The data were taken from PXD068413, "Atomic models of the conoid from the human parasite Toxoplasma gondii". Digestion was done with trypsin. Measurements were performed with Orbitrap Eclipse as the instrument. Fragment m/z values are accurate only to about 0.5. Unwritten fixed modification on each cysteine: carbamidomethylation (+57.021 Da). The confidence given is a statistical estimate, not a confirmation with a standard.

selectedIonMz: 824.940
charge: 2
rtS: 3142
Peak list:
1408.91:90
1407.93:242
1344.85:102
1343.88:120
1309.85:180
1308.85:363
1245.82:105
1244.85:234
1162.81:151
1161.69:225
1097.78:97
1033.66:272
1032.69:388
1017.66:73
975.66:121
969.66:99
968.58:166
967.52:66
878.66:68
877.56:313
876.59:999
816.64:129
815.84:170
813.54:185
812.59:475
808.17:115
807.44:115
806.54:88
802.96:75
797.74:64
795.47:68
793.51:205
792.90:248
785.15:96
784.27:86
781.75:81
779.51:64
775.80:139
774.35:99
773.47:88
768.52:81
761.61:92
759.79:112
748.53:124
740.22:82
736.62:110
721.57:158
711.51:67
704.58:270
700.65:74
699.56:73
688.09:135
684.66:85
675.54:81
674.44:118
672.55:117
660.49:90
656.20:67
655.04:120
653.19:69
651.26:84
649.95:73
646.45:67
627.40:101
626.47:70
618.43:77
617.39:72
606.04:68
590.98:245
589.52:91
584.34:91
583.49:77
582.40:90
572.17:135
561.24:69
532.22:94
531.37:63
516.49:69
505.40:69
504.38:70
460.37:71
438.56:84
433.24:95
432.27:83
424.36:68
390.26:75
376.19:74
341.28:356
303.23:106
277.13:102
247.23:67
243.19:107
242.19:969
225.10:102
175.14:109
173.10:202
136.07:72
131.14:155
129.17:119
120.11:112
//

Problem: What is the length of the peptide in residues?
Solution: Its length is 14 residues.

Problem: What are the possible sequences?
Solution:
  LQVFEGVPTM[Oxidation]VERK, 0.99

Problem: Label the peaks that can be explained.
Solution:
- 120.11: immonium F
- 129.17: y1-H2O
- 225.10: b2-NH3
- 242.19: b2
- 303.23: y2
- 341.28: b3
- 432.27: y3
- 460.37: a4
- 531.37: y4
- 589.52: a5
- 617.39: b5
- 646.45: a6
- 655.04: y11 2+
- 660.49: y5-H2O
- 674.44: b6
- 704.58: y12 2+
- 768.52: y13 2+
- 773.47: b7
- 779.51: y6
- 876.59: y7
- 877.56: y7 isotope
- 975.66: y8
- 1032.69: y9
- 1033.66: y9 isotope
- 1161.69: y10
- 1162.81: y10 isotope
- 1308.85: y11
- 1309.85: y11 isotope
- 1407.93: y12
- 1408.91: y12 isotope